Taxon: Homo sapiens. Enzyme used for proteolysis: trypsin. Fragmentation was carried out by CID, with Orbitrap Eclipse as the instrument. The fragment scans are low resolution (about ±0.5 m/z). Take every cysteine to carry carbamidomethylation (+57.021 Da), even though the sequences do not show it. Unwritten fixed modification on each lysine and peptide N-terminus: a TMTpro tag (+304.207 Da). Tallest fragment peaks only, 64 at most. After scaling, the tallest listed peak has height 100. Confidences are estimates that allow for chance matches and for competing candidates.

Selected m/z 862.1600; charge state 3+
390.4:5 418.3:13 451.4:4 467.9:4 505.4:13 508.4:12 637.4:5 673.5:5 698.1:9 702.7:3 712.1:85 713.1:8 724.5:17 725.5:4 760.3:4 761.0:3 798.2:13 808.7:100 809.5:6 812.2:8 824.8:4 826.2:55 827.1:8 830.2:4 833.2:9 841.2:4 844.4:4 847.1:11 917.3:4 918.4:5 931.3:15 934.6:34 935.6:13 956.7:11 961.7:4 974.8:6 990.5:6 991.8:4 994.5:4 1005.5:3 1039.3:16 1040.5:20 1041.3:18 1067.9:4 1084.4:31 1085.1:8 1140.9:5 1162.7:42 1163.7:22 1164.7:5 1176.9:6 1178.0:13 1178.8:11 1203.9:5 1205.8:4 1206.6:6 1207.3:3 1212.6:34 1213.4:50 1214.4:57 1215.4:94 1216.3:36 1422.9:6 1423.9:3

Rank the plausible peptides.
LSPAGEMKPMPLSEGK
Certainty: firm, 99%

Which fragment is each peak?
- 451.4: y1 +K
- 508.4: y2 +G
- 637.4: y3 +E
- 724.5: y4 +S
- 934.6: y6 +PL
- 467.9: y6^2+
- 1162.7: y8 +PM
- 798.2: y9^2+ +K
- 956.7: y12^2+ +GEM
- 1040.5: y14^2+ +PA
- 1084.4: y15^2+ +S
- 418.3: b1 +L
- 505.4: b2 +S
- 673.5: b4 +PA
- 990.5: b7 +GEM
- 1422.9: b8 +K
- 712.1: b8^2+
- 826.2: b10^2+ +PM
- 931.3: b12^2+ +PL
- 974.8: b13^2+ +S
- 1039.3: b14^2+ +E
- 390.4: a1
- 725.5: y4 13C
- 935.6: y6 13C
- 1163.7: y8 13C
- 1423.9: b8 13C

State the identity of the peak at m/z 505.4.
m/z 505.4 is assigned as b2, that is, the first 2 residues (LS), charge 1+.

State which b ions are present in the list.
b1, b2, b4, b7, b8, b10, b12, b13 and b14.